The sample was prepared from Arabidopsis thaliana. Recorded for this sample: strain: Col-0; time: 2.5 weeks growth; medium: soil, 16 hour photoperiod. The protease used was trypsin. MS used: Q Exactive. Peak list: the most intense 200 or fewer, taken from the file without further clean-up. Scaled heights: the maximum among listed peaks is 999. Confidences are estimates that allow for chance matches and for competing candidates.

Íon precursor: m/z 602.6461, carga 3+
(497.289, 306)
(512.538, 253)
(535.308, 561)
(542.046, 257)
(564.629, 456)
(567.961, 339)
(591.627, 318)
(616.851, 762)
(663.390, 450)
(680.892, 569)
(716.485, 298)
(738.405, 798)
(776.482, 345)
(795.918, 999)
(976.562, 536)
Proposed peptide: NTDDKAGQEALKNVFR (confident)
Modifications: none
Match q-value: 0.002
Measured neutral mass: 1804.916 Da
Residues the ladder does not order: K5-Q8, E9-A10, K12-R16
Identified fragments: 564.629 y15+++, 663.390 y5+, 680.892 y12++, 738.405 y13++, 776.482 y6+, 795.918 y14++, 976.562 y8+